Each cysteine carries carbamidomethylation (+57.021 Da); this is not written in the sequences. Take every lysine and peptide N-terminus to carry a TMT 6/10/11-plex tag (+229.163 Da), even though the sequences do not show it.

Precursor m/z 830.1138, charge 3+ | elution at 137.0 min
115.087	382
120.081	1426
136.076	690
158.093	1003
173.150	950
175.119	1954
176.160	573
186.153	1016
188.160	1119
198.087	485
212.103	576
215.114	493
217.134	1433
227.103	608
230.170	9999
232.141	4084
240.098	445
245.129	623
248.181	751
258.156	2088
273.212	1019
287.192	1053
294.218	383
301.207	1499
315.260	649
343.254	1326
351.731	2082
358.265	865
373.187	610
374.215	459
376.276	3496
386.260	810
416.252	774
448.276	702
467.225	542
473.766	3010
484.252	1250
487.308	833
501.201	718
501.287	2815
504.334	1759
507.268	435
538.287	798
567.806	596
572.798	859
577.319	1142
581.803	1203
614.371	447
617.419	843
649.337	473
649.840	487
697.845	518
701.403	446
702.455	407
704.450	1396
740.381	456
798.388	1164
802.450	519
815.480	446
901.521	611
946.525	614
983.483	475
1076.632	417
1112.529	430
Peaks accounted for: 376.276 is y1, 504.334 is y2, 617.419 is y3, 704.450 is y4, 1076.632 is y7, 294.218 is b1++, 702.455 is b2, 351.731 is b2++, 416.252 is b3++, 946.525 is b4, 473.766 is b4++, 538.287 is b5++, 581.803 is b6++, 358.265 is y1-H2O, 487.308 is y2-NH3, 815.480 is y5-NH3, 572.798 is b6-H2O++, 697.845 is b8-H2O++, 373.187 is internal-PFQ, 120.081 is imm. F, 136.076 is imm. Y, 230.170 is whole tag
ID: KDEDESYSPFQSLQK 99%
Share of listed intensity explained: 46%
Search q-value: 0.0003
Observed mass: 2487.320 Da

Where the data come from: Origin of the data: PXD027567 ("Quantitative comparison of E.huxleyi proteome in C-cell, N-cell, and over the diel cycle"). Species of origin: Emiliania huxleyi. Quantitative TMT proteomics of whole-cell Emiliania huxleyi proteome over a 24 hour light/dark cycle, and comparing calcifying C-cells with non-calcifying N-cells. The design samples time points across the diel cycle. Enzyme: trypsin. The peptide ions were fragmented by HCD; the mass spectrometer was Q Exactive HF.